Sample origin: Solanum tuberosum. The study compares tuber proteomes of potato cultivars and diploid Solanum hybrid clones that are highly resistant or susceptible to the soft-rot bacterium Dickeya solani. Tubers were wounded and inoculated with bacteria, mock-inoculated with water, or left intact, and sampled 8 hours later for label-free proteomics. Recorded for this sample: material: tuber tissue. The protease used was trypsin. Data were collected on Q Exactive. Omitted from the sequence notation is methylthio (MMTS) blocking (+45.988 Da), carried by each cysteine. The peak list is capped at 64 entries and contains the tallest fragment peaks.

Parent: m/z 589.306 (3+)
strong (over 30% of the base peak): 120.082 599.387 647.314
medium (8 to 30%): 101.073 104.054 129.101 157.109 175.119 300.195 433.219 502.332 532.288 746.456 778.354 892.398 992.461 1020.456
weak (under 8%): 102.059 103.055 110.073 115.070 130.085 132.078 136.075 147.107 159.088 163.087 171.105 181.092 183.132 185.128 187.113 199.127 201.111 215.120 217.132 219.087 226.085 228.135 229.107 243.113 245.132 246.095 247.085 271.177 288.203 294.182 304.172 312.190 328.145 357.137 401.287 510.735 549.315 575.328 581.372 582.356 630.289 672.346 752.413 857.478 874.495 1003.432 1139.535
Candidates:
#1 RFEVDMNQFPTLLR	99%
Mods: none | Matched intensity: 73% | Backbone bonds with an ion: 11 of 13 | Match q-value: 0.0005 | Precursor neutral mass: 1764.896 Da | Order taken from the database: R1-E3
Peak annotations:
| m/z | ion |
|---|---|
| 104.05 | immonium M |
| 120.08 | immonium F |
| 157.11 | y1-H2O |
| 175.12 | y1 |
| 271.18 | y2-NH3 |
| 288.20 | y2 |
| 294.18 | internal PTL-H2O |
| 300.20 | y5++ |
| 312.19 | internal PTL |
| 401.29 | y3 |
| 433.22 | b3 |
| 502.33 | y4 |
| 510.74 | b8++ |
| 532.29 | b4 |
| 581.37 | y5-H2O |
| 582.36 | y5-NH3 |
| 599.39 | y5 |
| 630.29 | b5-NH3 |
| 647.31 | b5 |
| 746.46 | y6 |
| 778.35 | b6 |
| 892.40 | b7 |
| 992.46 | a8 |
| 1003.43 | b8-NH3 |
| 1020.46 | b8 |